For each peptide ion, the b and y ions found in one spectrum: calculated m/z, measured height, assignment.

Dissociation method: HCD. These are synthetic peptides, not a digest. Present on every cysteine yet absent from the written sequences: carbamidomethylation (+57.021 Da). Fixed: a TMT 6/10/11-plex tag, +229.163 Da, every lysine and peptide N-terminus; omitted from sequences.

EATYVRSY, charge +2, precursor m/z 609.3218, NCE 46
(182.081, 210) y1+
(269.113, 80) y2+
(359.213, 300) b1+
(425.214, 60) y3+
(430.250, 370) b2+
(475.269, 30) b6++
(524.283, 70) y4+
(531.298, 1000) b3+
(687.346, 50) y5+
(694.361, 500) b4+
(788.394, 40) y6+
(793.429, 120) b5+
(859.431, 150) y7+

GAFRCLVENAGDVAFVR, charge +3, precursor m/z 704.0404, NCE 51
(120.081, 1000) imm F
(175.119, 590) y1+
(274.187, 70) y2+
(287.192, 140) b1+
(331.203, 150) b4++
(358.229, 350) b2+
(411.218, 80) b5++
(421.256, 50) y3+
(467.760, 60) b6++
(492.293, 80) y4+
(505.297, 240) b3+
(517.294, 70) b7++
(581.816, 90) b8++
(591.361, 260) y5+
(638.837, 140) b9++
(661.398, 50) b4+
(674.356, 30) b10++
(702.866, 40) b11++
(760.380, 140) b12++
(763.410, 30) y7+
(834.447, 30) y8+
(1077.532, 20) y10+

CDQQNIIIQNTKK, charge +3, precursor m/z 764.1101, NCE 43
(367.270, 40) y2++
(376.276, 330) y1+
(390.201, 300) b1+
(505.228, 910) b2+
(538.845, 50) y5++
(633.286, 450) b3+
(733.534, 110) y2+
(761.345, 420) b4+
(834.581, 90) y3+
(875.388, 1000) b5+
(948.624, 100) y4+
(988.472, 340) b6+
(1076.683, 90) y5+
(1101.556, 140) b7+
(1189.767, 90) y6+

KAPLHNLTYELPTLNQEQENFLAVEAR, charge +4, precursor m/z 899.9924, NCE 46
(175.119, 260) y1+
(246.156, 340) y2+
(294.218, 20) b1++
(329.736, 80) b2++
(335.892, 50) b5+++
(373.906, 200) b6+++
(375.199, 180) y3+
(378.263, 50) b3++
(411.601, 50) b7+++
(434.805, 310) b4++
(445.283, 40) b8+++
(474.267, 100) y4+
(499.638, 20) b9+++
(503.334, 590) b5++
(542.652, 30) b10+++
(545.304, 170) y5+
(560.356, 1000) b6++
(587.428, 210) b1+
(616.898, 390) b7++
(667.421, 240) b8++
(748.953, 120) b9++
(755.518, 20) b3+
(805.457, 100) y7+
(813.474, 280) b10++
(868.602, 140) b4+
(870.016, 50) b11++
(919.500, 100) y8+
(1005.661, 40) b5+
(1048.542, 60) y9+
(1119.704, 30) b6+
(1176.601, 60) y10+
(1305.643, 30) y11+
(1547.745, 10) y13+

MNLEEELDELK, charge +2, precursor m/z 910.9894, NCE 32
(361.211, 430) b1+
(376.276, 710) y1+
(475.254, 400) b2+
(489.360, 440) y2+
(588.338, 300) b3+
(618.402, 1000) y3+
(717.380, 480) b4+
(733.429, 310) y4+
(846.423, 240) b5+
(846.513, 150) y5+
(975.465, 370) b6+
(1088.550, 210) b7+
(1104.599, 320) y7+
(1203.576, 750) b8+
(1233.641, 270) y8+
(1332.619, 390) b9+
(1346.725, 150) y9+
(1445.703, 210) b10+
(1460.768, 270) y10+

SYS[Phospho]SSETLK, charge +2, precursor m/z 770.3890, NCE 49
(317.202, 1000) b1+
(376.276, 700) y1+
(480.266, 270) b2+
(489.360, 250) y2+
(590.407, 160) y3+
(719.450, 40) y4+

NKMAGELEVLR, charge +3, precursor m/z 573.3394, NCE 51
(175.119, 1000) y1+
(288.203, 110) y2+
(344.213, 260) b1+
(351.239, 170) b2++
(387.271, 210) y3+
(416.759, 150) b3++
(452.278, 150) b4++
(480.789, 270) b5++
(545.310, 470) b6++
(601.852, 40) b7++
(629.398, 100) y5+
(666.373, 10) b8++
(701.471, 20) b2+
(758.441, 10) y6+
(815.462, 40) y7+
(886.499, 50) y8+
(960.570, 20) b5+
(1017.540, 40) y9+
(1089.613, 30) b6+

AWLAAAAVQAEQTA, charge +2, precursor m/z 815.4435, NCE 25
(191.103, 51) y2+
(301.207, 61) b1+
(319.161, 204) y3+
(448.204, 71) y4+
(519.241, 51) y5+
(600.371, 82) b3+
(647.299, 92) y6+
(671.408, 224) b4+
(742.445, 204) b5+
(813.482, 439) b6+
(884.519, 857) b7+
(983.588, 1000) b8+
(1111.646, 398) b9+
(1182.683, 214) b10+
(1311.726, 388) b11+

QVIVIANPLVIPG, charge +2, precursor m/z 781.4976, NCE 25
(173.092, 766) y2+
(286.176, 319) y3+
(570.381, 43) b3+
(669.450, 149) b4+
(782.534, 192) b5+
(853.571, 234) b6+
(967.614, 1000) b7+
(1177.751, 106) b9+
(1276.819, 213) b10+
(1389.903, 234) b11+

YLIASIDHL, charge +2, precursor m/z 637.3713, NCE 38
(132.102, 60) y1+
(269.161, 770) y2+
(384.188, 250) y3+
(393.234, 420) b1+
(506.318, 650) b2+
(571.824, 170) b8++
(619.402, 650) b3+
(690.439, 640) b4+
(777.471, 550) b5+
(890.555, 80) b6+
(1005.582, 1000) b7+

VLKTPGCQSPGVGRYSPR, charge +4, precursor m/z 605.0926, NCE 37
(175.119, 424) y1+
(272.172, 182) y2+
(329.239, 303) b1+
(359.204, 61) y3+
(400.294, 364) b3++
(442.323, 151) b2+
(450.818, 1000) b4++
(494.770, 182) y9++
(506.581, 91) y14+++
(522.267, 212) y4+
(527.855, 545) b6++
(538.286, 121) y10++
(602.315, 121) y11++
(607.870, 606) b7++
(632.701, 121) b14+++
(659.349, 151) y16+++
(671.899, 424) b8++
(678.368, 30) y5+
(682.330, 91) y12++
(697.044, 515) y17+++
(710.841, 151) y13++
(715.416, 515) b9++
(716.066, 91) b16+++
(735.390, 121) y6+
(748.417, 394) b17+++
(759.368, 818) y14++
(792.453, 182) b11++
(809.891, 182) y15++
(900.628, 30) b4+
(988.532, 91) y9+
(1045.062, 61) y17++

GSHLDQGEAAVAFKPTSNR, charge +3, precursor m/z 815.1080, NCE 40
(175.119, 710) y1+
(256.145, 200) b3++
(287.192, 210) b1+
(312.687, 60) b4++
(370.200, 490) b5++
(374.224, 370) b2+
(376.194, 60) y3+
(434.230, 310) b6++
(462.740, 430) b7++
(511.283, 1000) b3+
(527.262, 550) b8++
(562.780, 380) b9++
(574.294, 610) y5+
(598.299, 80) b10++
(624.367, 330) b4+
(660.385, 90) y10++
(695.904, 70) y11++
(739.394, 760) b5+
(867.452, 150) b6+
(931.552, 160) y6+
(1053.516, 180) b8+
(1078.621, 270) y7+
(1124.553, 190) b9+
(1149.658, 380) y8+
(1195.590, 120) b10+
(1248.726, 150) y9+
(1294.659, 90) b11+
(1319.763, 110) y10+
(1365.696, 90) b12+
(1390.800, 150) y11+
(1576.865, 90) y13+